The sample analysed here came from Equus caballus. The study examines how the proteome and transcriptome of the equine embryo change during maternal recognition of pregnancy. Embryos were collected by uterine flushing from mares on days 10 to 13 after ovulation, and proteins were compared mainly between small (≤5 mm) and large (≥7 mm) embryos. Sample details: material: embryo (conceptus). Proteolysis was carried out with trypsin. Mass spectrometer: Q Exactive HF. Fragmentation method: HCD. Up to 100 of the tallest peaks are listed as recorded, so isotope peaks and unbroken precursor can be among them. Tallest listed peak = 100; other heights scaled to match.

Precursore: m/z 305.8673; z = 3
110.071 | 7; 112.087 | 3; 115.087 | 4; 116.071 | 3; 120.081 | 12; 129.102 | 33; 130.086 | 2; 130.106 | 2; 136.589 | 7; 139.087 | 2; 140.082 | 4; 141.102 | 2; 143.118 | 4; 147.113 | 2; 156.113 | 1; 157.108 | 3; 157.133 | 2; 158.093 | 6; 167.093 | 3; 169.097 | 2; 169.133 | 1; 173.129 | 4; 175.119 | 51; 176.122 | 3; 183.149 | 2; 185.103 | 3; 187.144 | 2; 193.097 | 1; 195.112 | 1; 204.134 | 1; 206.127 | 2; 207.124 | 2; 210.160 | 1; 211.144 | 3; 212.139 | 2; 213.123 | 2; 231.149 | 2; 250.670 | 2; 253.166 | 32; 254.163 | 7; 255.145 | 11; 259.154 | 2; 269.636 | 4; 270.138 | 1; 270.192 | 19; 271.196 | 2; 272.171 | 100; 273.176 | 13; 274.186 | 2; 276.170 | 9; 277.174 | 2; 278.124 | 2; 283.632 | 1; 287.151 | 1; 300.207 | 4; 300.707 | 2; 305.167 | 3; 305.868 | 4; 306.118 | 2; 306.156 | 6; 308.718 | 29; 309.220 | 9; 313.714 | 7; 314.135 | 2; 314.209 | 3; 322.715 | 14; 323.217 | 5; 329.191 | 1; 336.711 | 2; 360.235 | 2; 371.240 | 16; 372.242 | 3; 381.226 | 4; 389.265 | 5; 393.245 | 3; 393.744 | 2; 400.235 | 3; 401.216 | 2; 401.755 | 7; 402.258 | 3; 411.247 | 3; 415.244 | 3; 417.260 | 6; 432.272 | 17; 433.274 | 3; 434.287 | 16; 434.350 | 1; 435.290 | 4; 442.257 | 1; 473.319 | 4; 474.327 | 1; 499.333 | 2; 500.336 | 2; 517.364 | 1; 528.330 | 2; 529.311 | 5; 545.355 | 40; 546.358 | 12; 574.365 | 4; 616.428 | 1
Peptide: LRFKVPR
Confidence: very strong
Other candidates: nothing close
Molecular formula: C43H74N14O8
Calculated mass: 914.5814 Da
Mass error: -1.5 ppm
Cleavages seen: 6 of 6
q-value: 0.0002
Residues the ladder does not order: none
Marked peaks: 272.17 y2+, 175.12 y1+, 545.36 b4+, 253.17 b2-NH3+, 270.19 b2+, 432.27 int(RFK), 371.24 y3+, 322.72 b5++, 273.18 y2+ 13C, 120.08 Imm-F, 546.36 b4+ 13C, 255.15 y2-NH3+, 276.17 int(FK), 254.16 y2-H2O+, 136.59 y2++, 401.76 y6++, 158.09 y1-NH3+, 417.26 b3+, 323.22 b5++ 13C, 389.27 a3+, 305.87 p+++, 112.09 Imm-R-NH3, 433.27 int(RFK) 13C, 393.25 y6-NH3++, 402.26 y6++ 13C, 157.11 y1-H2O+, 372.24 y3+ 13C, 176.12 y1+ 13C, 400.24 b3-NH3+, 271.20 b2+ 13C, 528.33 b4-NH3+, 393.74 y6-NH3++ 13C, 499.33 y4+, 277.17 int(FK) 13C, 517.36 a4+